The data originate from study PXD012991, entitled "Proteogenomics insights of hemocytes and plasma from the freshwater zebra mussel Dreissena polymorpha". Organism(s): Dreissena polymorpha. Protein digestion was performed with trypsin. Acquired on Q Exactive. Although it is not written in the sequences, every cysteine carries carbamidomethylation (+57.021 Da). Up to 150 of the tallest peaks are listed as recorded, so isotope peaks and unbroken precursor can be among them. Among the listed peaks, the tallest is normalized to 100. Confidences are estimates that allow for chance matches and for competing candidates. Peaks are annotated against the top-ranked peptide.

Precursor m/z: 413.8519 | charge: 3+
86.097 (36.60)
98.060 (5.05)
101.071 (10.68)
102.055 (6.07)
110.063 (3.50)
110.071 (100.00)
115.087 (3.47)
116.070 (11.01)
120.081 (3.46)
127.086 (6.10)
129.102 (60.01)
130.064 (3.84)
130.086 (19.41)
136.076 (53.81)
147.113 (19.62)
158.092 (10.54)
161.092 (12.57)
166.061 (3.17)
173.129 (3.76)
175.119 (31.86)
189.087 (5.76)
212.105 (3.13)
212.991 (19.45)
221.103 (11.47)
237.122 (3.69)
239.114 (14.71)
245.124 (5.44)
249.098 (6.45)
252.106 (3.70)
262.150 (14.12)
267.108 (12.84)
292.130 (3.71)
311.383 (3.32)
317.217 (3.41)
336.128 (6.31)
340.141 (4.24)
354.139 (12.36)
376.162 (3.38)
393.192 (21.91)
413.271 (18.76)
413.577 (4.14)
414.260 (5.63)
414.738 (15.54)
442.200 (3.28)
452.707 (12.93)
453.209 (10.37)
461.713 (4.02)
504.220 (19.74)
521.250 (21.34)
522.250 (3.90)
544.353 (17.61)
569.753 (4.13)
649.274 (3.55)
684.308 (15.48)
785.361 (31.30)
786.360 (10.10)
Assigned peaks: y_1 = 175.119 | y_2 = 262.150 | y_3 = 393.192 | y_4 = 521.250 | y_5 = 684.308 | y_6 = 785.361 | y_7++ = 461.713 | y_9++ = 569.753 | b_2 = 189.087 | y_1-NH3 = 158.092 | y_2-NH3 = 245.124 | y_3-NH3 = 376.162 | y_4-NH3 = 504.220 | y_7-H2O++ = 452.707 | a_2 = 161.092 | HT-H2O internal = 221.103 | HT internal = 239.114 | EH-H2O internal = 249.098 | EH internal = 267.108 | YQ internal = 292.130 | SEH-H2O internal = 336.128 | SEH internal = 354.139 | imm(Q) = 101.071 | imm(E) = 102.055 | imm(H) = 110.071 | imm(Y) = 136.076 | y_7-H2O++ isotope = 453.209 | y_4 isotope = 522.250 | y_6 isotope = 786.360
First choice: TSEHTYQMSR (prob. 99%)
Mods: none; Calculated monoisotopic mass: 1238.5350 Da; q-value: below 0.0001; Taxon: Dreissena polymorpha; Measured neutral mass: 1238.534 Da